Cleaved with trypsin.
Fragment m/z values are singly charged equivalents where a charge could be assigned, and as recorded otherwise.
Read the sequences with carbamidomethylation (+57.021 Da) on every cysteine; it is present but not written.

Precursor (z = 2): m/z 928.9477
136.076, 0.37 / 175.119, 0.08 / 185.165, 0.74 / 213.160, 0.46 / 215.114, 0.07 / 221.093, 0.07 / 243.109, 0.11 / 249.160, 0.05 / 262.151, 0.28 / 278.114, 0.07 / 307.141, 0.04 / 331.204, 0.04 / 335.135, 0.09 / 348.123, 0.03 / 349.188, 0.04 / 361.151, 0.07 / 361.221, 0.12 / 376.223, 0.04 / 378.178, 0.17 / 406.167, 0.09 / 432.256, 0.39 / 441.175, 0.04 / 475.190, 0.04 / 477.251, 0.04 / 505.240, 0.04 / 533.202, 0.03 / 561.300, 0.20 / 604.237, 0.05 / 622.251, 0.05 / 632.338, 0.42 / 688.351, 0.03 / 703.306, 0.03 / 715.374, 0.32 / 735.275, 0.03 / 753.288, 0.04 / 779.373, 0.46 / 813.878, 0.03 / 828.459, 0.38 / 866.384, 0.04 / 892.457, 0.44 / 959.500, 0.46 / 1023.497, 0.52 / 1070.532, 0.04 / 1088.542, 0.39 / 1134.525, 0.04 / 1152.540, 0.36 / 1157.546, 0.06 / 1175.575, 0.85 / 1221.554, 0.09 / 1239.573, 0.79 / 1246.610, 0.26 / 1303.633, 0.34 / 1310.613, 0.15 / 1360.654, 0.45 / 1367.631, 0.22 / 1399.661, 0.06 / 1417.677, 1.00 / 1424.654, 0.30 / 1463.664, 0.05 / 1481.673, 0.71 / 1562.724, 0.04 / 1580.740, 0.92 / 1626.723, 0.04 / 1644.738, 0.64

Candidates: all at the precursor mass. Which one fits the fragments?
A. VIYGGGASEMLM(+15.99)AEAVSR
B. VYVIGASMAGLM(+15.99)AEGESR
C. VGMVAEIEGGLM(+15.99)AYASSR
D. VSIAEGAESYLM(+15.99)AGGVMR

A. Number of matched b and y ions: 18 for A, 3 for B, 5 for C and 1 for D.

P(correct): 0.99
Peak assignments: y1 = 175.119, y2 = 262.151, y3 = 361.221, y4 = 432.256, y5 = 561.300, y6 = 632.338, y7 = 779.373, y8 = 892.457, y9 = 1023.497, y10 = 1152.540, y11 = 1239.573, y12 = 1310.613, y13 = 1367.631, y14 = 1424.654, y15 = 1481.673, y16 = 1644.738, b2 = 213.160, b3 = 376.223, y7-CH4SO = 715.374, y8-CH4SO = 828.459, y9-CH4SO = 959.500, y10-CH4SO = 1088.542, y10-H2O = 1134.525, y11-CH4SO = 1175.575, y11-H2O = 1221.554, y12-CH4SO = 1246.610, y13-CH4SO = 1303.633, y14-CH4SO = 1360.654, y15-CH4SO = 1417.677, y15-H2O = 1463.664, y16-CH4SO = 1580.740, y16-H2O = 1626.723, a2 = 185.165, internal-YG = 221.093, internal-GGGA = 243.109, internal-YGG = 278.114, internal-YGGG = 335.135, internal-SEM = 348.123, immonium Y = 136.076